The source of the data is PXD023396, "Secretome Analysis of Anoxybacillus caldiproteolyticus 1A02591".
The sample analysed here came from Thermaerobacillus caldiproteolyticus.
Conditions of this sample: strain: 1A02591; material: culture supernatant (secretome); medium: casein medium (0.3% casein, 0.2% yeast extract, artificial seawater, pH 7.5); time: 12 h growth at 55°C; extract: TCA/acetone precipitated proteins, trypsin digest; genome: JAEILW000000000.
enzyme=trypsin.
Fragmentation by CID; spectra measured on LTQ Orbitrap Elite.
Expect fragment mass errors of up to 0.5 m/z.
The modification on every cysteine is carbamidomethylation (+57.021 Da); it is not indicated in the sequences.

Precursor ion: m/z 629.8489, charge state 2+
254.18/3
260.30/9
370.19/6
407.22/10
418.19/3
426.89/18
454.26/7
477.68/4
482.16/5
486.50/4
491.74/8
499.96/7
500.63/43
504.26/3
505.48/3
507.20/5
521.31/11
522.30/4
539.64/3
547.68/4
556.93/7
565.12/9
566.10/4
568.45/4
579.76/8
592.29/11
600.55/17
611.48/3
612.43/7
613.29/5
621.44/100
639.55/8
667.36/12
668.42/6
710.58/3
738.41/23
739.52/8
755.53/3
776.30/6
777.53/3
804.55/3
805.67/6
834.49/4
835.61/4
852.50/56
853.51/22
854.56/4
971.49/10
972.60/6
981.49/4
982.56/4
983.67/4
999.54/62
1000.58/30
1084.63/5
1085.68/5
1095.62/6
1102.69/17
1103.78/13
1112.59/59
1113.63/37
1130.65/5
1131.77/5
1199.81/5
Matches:
1. RPAENVANFLK [very strong]
PTMs: none | Molecular formula: C56H91N17O16 | Precursor mass error: +0.2 ppm | Share of listed intensity explained: 63% | From protein: Single-stranded DNA-binding protein (HNR31_001118, A0A7V9Z5J9) | Measured neutral mass: 1257.683 Da | Residues the ladder does not order: A3-E4
Peak identities: y2 260.30, y3 407.22, y4 521.31, y5 592.29, y10 1102.69, b2 254.18, b4 454.26, b5 568.45, b6 667.36, b7 738.41, b8 852.50, b8++ 426.89, b9 999.54, b9++ 500.63, b10 1112.59, y4-NH3 504.26, b8-H2O 834.49, b9-H2O 981.49, b9-NH3 982.56, b10-NH3 1095.62, a9 971.49, y4 M+1 522.30, b6 M+1 668.42, b7 M+1 739.52, b8 M+1 853.51, b9 M+1 1000.58, y10 M+1 1103.78, b10 M+1 1113.63